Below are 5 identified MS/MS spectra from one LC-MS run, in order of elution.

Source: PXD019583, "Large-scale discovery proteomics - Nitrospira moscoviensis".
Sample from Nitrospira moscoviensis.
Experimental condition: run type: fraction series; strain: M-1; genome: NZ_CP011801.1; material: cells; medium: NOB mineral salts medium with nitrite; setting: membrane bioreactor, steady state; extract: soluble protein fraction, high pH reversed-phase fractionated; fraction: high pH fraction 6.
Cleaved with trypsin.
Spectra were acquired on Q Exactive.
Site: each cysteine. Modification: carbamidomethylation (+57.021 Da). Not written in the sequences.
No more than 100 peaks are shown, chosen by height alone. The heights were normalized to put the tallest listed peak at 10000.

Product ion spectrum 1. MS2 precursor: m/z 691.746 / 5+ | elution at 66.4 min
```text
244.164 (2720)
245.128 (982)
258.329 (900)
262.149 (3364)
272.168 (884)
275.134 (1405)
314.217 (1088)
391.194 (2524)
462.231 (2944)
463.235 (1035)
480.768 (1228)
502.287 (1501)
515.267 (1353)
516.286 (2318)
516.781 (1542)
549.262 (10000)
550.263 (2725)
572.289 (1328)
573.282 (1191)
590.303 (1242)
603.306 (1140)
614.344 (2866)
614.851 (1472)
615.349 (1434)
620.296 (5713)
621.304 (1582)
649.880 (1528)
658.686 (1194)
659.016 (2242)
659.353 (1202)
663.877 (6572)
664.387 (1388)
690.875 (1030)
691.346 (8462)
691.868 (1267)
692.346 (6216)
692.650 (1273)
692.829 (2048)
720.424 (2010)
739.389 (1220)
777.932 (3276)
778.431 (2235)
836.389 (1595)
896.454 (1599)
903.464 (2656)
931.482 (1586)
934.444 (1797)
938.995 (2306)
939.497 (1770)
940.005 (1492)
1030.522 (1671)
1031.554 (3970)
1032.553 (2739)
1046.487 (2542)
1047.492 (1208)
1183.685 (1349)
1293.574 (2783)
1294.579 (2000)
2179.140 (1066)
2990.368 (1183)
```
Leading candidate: KGKPIPSDHAPVVIDLDSPGHPFDAGWASAESR as its M+1 isotope
Chance of being right: 0.90
Alternative assignments: n/a
Matched peaks: 245.13 is y(2)-NH3 | 262.15 is y(2) | 275.13 is y(5)^2 | 314.22 is b(3) | 391.19 is y(3) | 462.23 is y(4) | 463.24 is y(4) 13C | 480.77 is b(9)^2 | 516.29 is b(10)^2 | 549.26 is y(5) | 550.26 is y(5) 13C | 614.34 is b(12)^2 | 614.85 is b(12)^2 13C | 615.35 is b(12)^2 13C2 | 620.30 is y(6) | 621.30 is y(6) 13C | 663.88 is b(13)^2 | 720.42 is b(14)^2 | 777.93 is b(15)^2 | 778.43 is b(15)^2 13C | 836.39 is y(16)^2 | 934.44 is y(9) | 1031.55 is b(10) | 1032.55 is b(10) 13C | 1293.57 is y(12) | 1294.58 is y(12) 13C

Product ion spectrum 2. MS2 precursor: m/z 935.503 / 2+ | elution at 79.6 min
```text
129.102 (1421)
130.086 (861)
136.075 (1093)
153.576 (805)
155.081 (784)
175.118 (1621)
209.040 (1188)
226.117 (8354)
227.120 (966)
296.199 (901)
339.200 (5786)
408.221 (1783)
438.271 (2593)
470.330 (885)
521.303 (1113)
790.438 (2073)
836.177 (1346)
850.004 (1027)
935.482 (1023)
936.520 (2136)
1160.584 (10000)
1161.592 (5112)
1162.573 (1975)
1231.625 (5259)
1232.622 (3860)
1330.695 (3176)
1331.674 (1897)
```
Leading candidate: SLPQLVAPGTDILSGSASR as its M+1 isotope
Chance of being right: 0.90
Alternative assignments: n/a
Matched peaks: 155.08 is int. PG | 175.12 is y(1) | 226.12 is int. PQ | 227.12 is int. PQ 13C | 339.20 is int. LPQ | 408.22 is b(4)-H2O | 438.27 is int. PQLV | 521.30 is b(5)-H2O | 790.44 is y(8) | 1160.58 is y(12) | 1161.59 is y(12) 13C | 1231.63 is y(13) | 1232.62 is y(13) 13C | 1330.70 is y(14)

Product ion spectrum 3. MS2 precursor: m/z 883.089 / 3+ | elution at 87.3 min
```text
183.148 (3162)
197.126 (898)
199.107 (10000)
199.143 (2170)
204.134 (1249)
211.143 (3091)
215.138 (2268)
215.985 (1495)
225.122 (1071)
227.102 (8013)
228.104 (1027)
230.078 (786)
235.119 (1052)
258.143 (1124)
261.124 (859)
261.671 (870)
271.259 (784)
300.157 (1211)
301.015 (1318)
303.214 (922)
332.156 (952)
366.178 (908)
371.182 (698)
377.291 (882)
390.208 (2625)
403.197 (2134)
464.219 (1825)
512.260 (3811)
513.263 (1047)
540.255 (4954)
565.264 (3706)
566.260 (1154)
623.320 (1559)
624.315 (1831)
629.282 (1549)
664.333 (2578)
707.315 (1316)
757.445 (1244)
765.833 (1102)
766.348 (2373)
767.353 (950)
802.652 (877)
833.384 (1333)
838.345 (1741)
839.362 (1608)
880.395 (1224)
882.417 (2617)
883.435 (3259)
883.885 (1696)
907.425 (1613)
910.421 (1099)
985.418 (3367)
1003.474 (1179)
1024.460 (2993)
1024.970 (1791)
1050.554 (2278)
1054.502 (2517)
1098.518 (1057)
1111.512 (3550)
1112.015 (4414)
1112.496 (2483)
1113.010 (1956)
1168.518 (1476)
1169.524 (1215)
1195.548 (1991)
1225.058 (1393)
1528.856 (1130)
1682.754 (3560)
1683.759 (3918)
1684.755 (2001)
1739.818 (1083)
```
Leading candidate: VVPEPAYAHPLESSDFGWVTGMEK as its M+1 isotope
Chance of being right: 0.90
Alternative assignments: n/a
Matched peaks: 199.14 is b(2) | 258.14 is y(2)-H2O | 403.20 is int. PAYA | 464.22 is y(4) | 540.26 is int. PAYAH | 565.26 is y(5) | 664.33 is y(6) | 833.38 is y(7)-NH3 | 907.43 is y(8) | 910.42 is y(16)^2 | 1054.50 is y(9) | 1111.51 is y(20)^2 | 1112.02 is y(20)^2 13C | 1682.75 is y(15) | 1683.76 is y(15) 13C | 1684.76 is y(15) 13C2 | 1739.82 is b(16)

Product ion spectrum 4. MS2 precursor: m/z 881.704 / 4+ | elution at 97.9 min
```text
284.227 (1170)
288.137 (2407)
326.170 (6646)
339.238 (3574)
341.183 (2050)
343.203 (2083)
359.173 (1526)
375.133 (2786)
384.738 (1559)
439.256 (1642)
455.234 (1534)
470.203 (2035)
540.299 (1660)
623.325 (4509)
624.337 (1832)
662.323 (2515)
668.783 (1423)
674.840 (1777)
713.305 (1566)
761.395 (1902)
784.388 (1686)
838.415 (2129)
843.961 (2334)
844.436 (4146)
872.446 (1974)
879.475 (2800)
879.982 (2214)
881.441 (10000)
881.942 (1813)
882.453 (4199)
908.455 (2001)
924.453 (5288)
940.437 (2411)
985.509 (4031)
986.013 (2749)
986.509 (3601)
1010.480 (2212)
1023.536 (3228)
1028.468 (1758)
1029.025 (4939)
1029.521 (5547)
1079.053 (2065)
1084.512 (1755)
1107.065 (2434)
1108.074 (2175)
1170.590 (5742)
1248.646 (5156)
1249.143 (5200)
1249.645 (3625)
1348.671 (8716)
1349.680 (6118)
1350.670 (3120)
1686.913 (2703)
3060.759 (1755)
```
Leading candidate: QDMITPDLLPSVGVSPDAPLKPLTEAKEEFER as its M+1 isotope
Chance of being right: 0.90
Alternative assignments: n/a
Matched peaks: 326.17 is int. PDL | 339.24 is int. PLK | 341.18 is int. PSVG | 375.13 is b(3) | 439.26 is int. PDLL | 470.20 is b(4)-H2O | 674.84 is y(11)^2 | 843.96 is y(14)^2 | 879.48 is y(15)^2 | 879.98 is y(15)^2 13C | 908.46 is y(7) | 985.51 is y(17)^2 | 986.01 is y(17)^2 13C | 986.51 is y(17)^2 13C2 | 1010.48 is b(9)-NH3 | 1029.03 is y(18)^2 | 1029.52 is y(18)^2 13C | 1079.05 is b(21)-H2O^2 | 1107.07 is y(20)^2 | 1248.65 is y(23)^2 | 1249.14 is y(23)^2 13C | 1249.65 is y(23)^2 13C2 | 1348.67 is y(11) | 1349.68 is y(11) 13C | 1686.91 is y(14)

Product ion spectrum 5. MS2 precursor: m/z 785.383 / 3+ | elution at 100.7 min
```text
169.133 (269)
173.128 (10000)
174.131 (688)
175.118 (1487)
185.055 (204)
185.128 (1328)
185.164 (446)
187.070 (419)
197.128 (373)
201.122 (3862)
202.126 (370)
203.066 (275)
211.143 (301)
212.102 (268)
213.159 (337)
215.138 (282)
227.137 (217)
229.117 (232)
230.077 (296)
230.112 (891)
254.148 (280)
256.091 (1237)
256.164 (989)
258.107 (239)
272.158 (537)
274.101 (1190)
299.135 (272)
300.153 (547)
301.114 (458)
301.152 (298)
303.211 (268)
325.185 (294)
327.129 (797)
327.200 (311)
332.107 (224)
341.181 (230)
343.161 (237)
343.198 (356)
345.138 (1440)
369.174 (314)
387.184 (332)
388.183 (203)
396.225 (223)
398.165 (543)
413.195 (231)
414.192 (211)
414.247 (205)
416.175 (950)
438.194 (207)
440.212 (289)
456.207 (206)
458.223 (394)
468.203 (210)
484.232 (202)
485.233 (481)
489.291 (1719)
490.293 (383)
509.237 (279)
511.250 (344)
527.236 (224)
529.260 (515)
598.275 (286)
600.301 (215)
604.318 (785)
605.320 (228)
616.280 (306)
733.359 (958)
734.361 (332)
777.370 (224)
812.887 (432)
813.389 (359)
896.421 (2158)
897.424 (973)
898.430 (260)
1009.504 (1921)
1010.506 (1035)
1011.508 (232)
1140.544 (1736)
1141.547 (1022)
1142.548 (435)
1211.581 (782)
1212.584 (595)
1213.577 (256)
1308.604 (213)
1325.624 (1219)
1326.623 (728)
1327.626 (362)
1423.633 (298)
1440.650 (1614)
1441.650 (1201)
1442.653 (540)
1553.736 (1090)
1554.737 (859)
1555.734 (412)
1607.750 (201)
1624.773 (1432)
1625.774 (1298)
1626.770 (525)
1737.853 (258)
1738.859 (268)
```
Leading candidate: SLADSAAIALDNAMLYEDWKR as its M+1 isotope
Chance of being right: 0.99
Alternative assignments: n/a
Matched peaks: 173.13 is a(2) | 174.13 is a(2) 13C | 175.12 is y(1) | 185.06 is int. DS-H2O | 185.13 is int. LA | 187.07 is int. AD | 201.12 is b(2) | 202.13 is b(2) 13C | 203.07 is int. DS | 212.10 is int. SAA-H2O | 229.12 is int. LD | 230.08 is int. DN | 230.11 is int. SAA | 254.15 is b(3)-H2O | 256.09 is int. ADS-H2O | 256.16 is int. AAI | 272.16 is b(3) | 274.10 is int. ADS | 300.15 is int. LAD | 301.11 is int. DNA | 303.21 is y(2) | 327.20 is int. AAIA | 343.16 is int. LDN | 343.20 is int. SAAI | 345.14 is int. ADSA | 369.17 is b(4)-H2O | 387.18 is b(4) | 456.21 is b(5)-H2O | 489.29 is y(3) | 490.29 is y(3) 13C | 598.28 is b(7)-H2O | 604.32 is y(4) | 605.32 is y(4) 13C | 733.36 is y(5) | 734.36 is y(5) 13C | 777.37 is y(12)^2 | 812.89 is y(13)^2 | 813.39 is y(13)^2 13C | 896.42 is y(6) | 897.42 is y(6) 13C | 898.43 is y(6) 13C2 | 1009.50 is y(7) | 1010.51 is y(7) 13C | 1011.51 is y(7) 13C2 | 1140.54 is y(8) | 1141.55 is y(8) 13C | 1142.55 is y(8) 13C2 | 1211.58 is y(9) | 1212.58 is y(9) 13C | 1213.58 is y(9) 13C2 | 1308.60 is y(10)-NH3 | 1325.62 is y(10) | 1326.62 is y(10) 13C | 1327.63 is y(10) 13C2 | 1423.63 is y(11)-NH3 | 1440.65 is y(11) | 1441.65 is y(11) 13C | 1442.65 is y(11) 13C2 | 1553.74 is y(12) | 1554.74 is y(12) 13C | 1555.73 is y(12) 13C2 | 1607.75 is y(13)-NH3 | 1624.77 is y(13) | 1625.77 is y(13) 13C | 1626.77 is y(13) 13C2 | 1737.85 is y(14) | 1738.86 is y(14) 13C